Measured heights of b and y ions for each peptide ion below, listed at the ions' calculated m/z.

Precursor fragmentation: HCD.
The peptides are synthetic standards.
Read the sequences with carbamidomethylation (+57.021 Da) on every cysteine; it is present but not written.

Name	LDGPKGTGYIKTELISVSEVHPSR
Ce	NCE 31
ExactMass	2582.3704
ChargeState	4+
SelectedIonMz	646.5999
M/Z|rel. int.|assignment
175.119|56|y(1)
248.635|22|y(4)^2+
298.169|11|y(5)^2+
359.204|100|y(3)
406.206|11|y(7)^2+
496.263|56|y(4)
499.257|22|y(9)^2+
527.958|11|y(14)^3+
555.799|11|y(10)^2+
595.331|33|y(5)
612.341|11|y(11)^2+
616.338|11|b(12)^2+
724.374|22|y(6)
727.386|22|y(13)^2+
737.401|11|b(14)^2+
791.433|11|y(14)^2+
811.406|44|y(7)
889.441|22|b(9)
997.506|33|y(9)
1002.525|22|b(10)

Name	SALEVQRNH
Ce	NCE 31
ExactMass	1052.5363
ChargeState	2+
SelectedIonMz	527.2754
M/Z|rel. int.|assignment
156.077|78|y(1)
159.076|36|b(2)
270.120|11|y(2)
272.160|50|b(3)
327.178|18|y(5)^2+
391.699|30|y(6)^2+
401.203|35|b(4)
426.221|20|y(3)
448.241|92|y(7)^2+
483.759|18|y(8)^2+
554.279|69|y(4)
653.348|85|y(5)
782.390|100|y(6)
895.474|32|y(7)
898.474|44|b(8)

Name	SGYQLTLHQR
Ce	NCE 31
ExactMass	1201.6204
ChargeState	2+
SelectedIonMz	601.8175
M/Z|rel. int.|assignment
145.061|3|b(2)
175.119|12|y(1)
303.178|22|y(2)
308.124|25|b(3)
384.230|5|y(6)^2+
436.183|23|b(4)
440.236|44|y(3)
448.259|10|y(7)^2+
529.791|18|y(8)^2+
549.267|7|b(5)
553.320|33|y(4)
558.301|9|y(9)^2+
650.314|4|b(6)
654.368|100|y(5)
767.452|88|y(6)
895.511|44|y(7)
900.457|6|b(8)
1028.516|3|b(9)